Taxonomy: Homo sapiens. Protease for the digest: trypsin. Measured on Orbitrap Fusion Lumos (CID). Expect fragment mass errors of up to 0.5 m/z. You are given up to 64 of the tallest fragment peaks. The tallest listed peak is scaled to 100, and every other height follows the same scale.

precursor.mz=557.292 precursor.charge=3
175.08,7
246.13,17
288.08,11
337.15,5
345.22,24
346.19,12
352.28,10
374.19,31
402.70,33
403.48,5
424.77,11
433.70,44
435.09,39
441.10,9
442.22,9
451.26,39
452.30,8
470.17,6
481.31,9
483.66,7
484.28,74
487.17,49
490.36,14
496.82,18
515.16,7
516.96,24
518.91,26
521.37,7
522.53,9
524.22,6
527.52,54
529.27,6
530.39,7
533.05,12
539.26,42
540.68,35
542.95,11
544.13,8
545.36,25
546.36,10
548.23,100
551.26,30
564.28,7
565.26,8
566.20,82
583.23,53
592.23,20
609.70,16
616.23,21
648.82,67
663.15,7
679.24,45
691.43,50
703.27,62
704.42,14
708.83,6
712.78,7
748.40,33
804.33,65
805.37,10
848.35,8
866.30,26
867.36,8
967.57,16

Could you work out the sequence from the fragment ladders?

The neutral mass of the precursor (m/z 557.292, 3+) is 1668.854 Da.

y series from the C-terminal end, starting value H2O + H+ (19.018):
y1 175.08: +156.06 = R
y2 246.13: +71.05 = A
y3 374.19: +128.06 = Q
y4 487.17: +112.98 = L/I
y5 616.23: +129.06 = E
y6 703.27: +87.04 = S
y7 866.30: +163.03 = Y
Going from the last y ion to the whole peptide (MH+): 803.56 = unidentified residues

Combined: [gap 803.56]YSELQAR. These steps give only the mass of each gap. L stands for leucine or isoleucine, which have the same mass.

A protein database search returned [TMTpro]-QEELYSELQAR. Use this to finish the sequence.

803.56 = [TMTpro]-QEEL (calculated 803.435)
Its calculated mass is 1668.864 Da, and the precursor gives 1668.854.

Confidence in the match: 90%
Peak assignments: 175.08: y1 | 246.13: y2 | 352.28: y6^2+ | 374.19: y3 | 424.77: y7-H2O^2+ | 433.70: y7^2+ | 470.17: y4-NH3 | 481.31: y8-H2O^2+ | 484.28: b5^2+ | 487.17: y4 | 490.36: y8^2+ | 518.91: b6-H2O^2+ | 527.52: b6^2+ | 551.26: precursor-H2O^3+ | 583.23: b7-H2O^2+ | 592.23: b7^2+ | 616.23: y5 | 648.82: b8^2+ | 703.27: y6 | 704.42: y6 M+1 | 712.78: b9^2+ | 748.40: b10^2+ | 804.33: b4 | 805.37: b4 M+1 | 848.35: y7-H2O | 866.30: y7 | 867.36: y7 M+1